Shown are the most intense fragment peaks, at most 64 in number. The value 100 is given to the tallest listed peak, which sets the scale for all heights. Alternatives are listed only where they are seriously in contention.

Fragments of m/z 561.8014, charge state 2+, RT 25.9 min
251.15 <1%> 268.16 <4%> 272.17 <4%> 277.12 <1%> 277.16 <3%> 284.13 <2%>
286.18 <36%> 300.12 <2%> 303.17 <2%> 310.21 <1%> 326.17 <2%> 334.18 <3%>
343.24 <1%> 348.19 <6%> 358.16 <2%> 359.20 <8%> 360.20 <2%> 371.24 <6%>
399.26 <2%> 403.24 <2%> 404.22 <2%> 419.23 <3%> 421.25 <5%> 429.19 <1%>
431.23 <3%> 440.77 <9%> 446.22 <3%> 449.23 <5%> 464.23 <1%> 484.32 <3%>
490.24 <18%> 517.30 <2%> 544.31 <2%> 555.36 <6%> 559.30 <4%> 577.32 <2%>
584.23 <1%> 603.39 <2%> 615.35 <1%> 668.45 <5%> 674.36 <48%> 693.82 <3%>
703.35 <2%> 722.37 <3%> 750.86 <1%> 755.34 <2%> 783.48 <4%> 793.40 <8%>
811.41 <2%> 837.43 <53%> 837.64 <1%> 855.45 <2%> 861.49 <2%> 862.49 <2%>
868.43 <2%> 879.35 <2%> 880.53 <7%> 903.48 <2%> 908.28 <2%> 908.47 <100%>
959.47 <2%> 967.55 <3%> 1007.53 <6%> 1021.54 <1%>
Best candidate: TLAYLAMSRP (prob. 99%)
Mods: none
Molecular formula: C50H83N13O14S
Intensity explained: 70%
Backbone bonds with an ion: 8 of 9
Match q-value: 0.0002
Protein: Peptidase, S9C (Acylaminoacyl-peptidase) subfamily (MXAN_6601, Q1CY03)
Labelled peaks:
251.15 <1%>[none] 268.16 <4%>[b3-H2O] 272.17 <4%>[y2] 277.12 <1%>[none] 277.16 <3%>[internal-YL] 284.13 <2%>[none]
286.18 <36%>[b3] 300.12 <2%>[none] 303.17 <2%>[none] 310.21 <1%>[none] 326.17 <2%>[none] 334.18 <3%>[none]
343.24 <1%>[none] 348.19 <6%>[internal-LAY] 358.16 <2%>[none] 359.20 <8%>[y3] 360.20 <2%>[none] 371.24 <6%>[none]
399.26 <2%>[none] 403.24 <2%>[none] 404.22 <2%>[none] 419.23 <3%>[internal-AYLA] 421.25 <5%>[none] 429.19 <1%>[none]
431.23 <3%>[b4-H2O] 440.77 <9%>[none] 446.22 <3%>[internal-AMSR] 449.23 <5%>[none] 464.23 <1%>[none] 484.32 <3%>[none]
490.24 <18%>[y4] 517.30 <2%>[none] 544.31 <2%>[b5-H2O] 555.36 <6%>[none] 559.30 <4%>[none] 577.32 <2%>[none]
584.23 <1%>[none] 603.39 <2%>[none] 615.35 <1%>[b6-H2O] 668.45 <5%>[none] 674.36 <48%>[y6] 693.82 <3%>[none]
703.35 <2%>[none] 722.37 <3%>[none] 750.86 <1%>[none] 755.34 <2%>[none] 783.48 <4%>[none] 793.40 <8%>[none]
811.41 <2%>[none] 837.43 <53%>[y7] 837.64 <1%>[none] 855.45 <2%>[none] 861.49 <2%>[none] 862.49 <2%>[none]
868.43 <2%>[none] 879.35 <2%>[none] 880.53 <7%>[none] 903.48 <2%>[none] 908.28 <2%>[none] 908.47 <100%>[y8]
959.47 <2%>[none] 967.55 <3%>[none] 1007.53 <6%>[b9] 1021.54 <1%>[y9]

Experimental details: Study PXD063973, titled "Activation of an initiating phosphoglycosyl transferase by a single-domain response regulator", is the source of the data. Derived from Myxococcus xanthus DK 1622. Digestion of the proteins employed trypsin. Instrument: Orbitrap Exploris 480; fragmentation: HCD.